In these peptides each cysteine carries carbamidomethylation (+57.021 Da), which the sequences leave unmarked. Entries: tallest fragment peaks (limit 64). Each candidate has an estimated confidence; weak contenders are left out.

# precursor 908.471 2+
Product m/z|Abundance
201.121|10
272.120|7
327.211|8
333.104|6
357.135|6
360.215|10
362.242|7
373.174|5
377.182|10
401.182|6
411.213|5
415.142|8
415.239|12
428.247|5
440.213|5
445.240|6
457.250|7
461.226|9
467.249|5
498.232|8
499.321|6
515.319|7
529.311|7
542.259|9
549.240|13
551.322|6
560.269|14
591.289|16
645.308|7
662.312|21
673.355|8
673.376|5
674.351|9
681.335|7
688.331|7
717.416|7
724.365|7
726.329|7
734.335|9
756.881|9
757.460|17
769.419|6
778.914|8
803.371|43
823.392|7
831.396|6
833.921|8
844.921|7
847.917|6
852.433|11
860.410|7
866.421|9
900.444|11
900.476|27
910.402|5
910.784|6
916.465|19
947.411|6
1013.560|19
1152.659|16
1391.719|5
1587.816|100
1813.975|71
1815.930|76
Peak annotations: 591.289 (y5) | 803.371 (y7 +PD) | 916.465 (y8 +I) | 1587.816 (y14) | 560.269 (b5) | 673.355 (b6 +L) | 900.476 (b8 +NI) | 1013.560 (b9 +I) | 542.259 (b5-H2O) | 201.121 (a2) | 1815.930 (parent) | 445.240 (int(PSFL))
Candidate: IDPSFLNIIPDDDLTK
Reliability: 90%
Next best: none
Modified residues: none
Formula: C82H130N18O28
Calculated monoisotopic mass: 1814.9302 Da
Bonds covered: 6 of 15
Source protein: mRNA-capping enzyme subunit beta (CET1, O13297)
Observed mass: 1814.927 Da
Order not shown by the fragments: I1-D2, P3-F5, N7-I8, P10-D11, D12-K16

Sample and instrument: Organism: Saccharomyces cerevisiae. Peptides were produced with trypsin as the protease. Tandem mass spectra were obtained on timsTOF Pro.